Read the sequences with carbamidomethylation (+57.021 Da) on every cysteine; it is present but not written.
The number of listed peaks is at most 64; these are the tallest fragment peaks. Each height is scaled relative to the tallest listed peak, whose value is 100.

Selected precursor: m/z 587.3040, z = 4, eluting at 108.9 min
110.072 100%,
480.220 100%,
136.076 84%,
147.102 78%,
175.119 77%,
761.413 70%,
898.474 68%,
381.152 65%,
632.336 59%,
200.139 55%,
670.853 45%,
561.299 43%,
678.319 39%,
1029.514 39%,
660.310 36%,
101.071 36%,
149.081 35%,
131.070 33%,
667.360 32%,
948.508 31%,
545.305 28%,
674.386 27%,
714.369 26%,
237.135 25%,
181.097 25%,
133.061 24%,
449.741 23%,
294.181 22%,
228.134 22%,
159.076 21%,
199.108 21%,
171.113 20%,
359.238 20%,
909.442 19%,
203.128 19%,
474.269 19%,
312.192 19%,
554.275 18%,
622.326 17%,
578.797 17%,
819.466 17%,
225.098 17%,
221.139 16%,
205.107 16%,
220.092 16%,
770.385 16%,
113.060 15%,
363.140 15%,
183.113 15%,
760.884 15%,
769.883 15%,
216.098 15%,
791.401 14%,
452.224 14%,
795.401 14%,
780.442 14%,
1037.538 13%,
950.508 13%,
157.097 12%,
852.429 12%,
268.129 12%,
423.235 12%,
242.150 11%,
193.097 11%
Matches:
1. NEHVPTLQSPTLMHSLGTLDR | 99%
Chemical formula: C100H164N30O33S
Monoisotopic mass: 2345.1798 Da
Share of listed intensity explained: 57%
Bonds covered: 13 of 20
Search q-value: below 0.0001
Neutral mass: 2345.187 Da
Residues whose order the peaks leave open: N1-H3, P5-T6, T11-L12, G17-D20
Ion assignments:
110.072 100% "H immonium",
480.220 100% "b4",
136.076 84% "?",
147.102 78% "?",
175.119 77% "y1",
761.413 70% "y7",
898.474 68% "y8",
381.152 65% "b3",
632.336 59% "?",
200.139 55% "?",
670.853 45% "y12 2+",
561.299 43% "y5",
678.319 39% "b6",
1029.514 39% "y9",
660.310 36% "b6-H2O",
101.071 36% "Q immonium",
149.081 35% "?",
131.070 33% "?",
667.360 32% "?",
948.508 31% "?",
545.305 28% "?",
674.386 27% "y6",
714.369 26% "y13 2+",
237.135 25% "internal-HV",
181.097 25% "internal-PT-H2O",
133.061 24% "?",
449.741 23% "y8 2+",
294.181 22% "internal-PTL-H2O",
228.134 22% "?",
159.076 21% "internal-GT",
199.108 21% "internal-PT",
171.113 20% "internal-LG",
359.238 20% "?",
909.442 19% "?",
203.128 19% "?",
474.269 19% "?",
312.192 19% "internal-PTL",
554.275 18% "?",
622.326 17% "y11 2+",
578.797 17% "?",
819.466 17% "?",
225.098 17% "internal-HS",
221.139 16% "?",
205.107 16% "?",
220.092 16% "?",
770.385 16% "y14-NH3 2+ isotope",
113.060 15% "?",
363.140 15% "b3-H2O",
183.113 15% "?",
760.884 15% "?",
769.883 15% "y14-NH3 2+",
216.098 15% "a2",
791.401 14% "b7",
452.224 14% "a4",
795.401 14% "?",
780.442 14% "?",
1037.538 13% "?",
950.508 13% "?",
157.097 12% "?",
852.429 12% "?",
268.129 12% "?",
423.235 12% "?",
242.150 11% "internal-LQ",
193.097 11% "?"

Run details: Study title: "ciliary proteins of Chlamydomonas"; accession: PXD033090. Source organism: Chlamydomonas reinhardtii. Cleaved with trypsin. Setup: Q Exactive HF, HCD.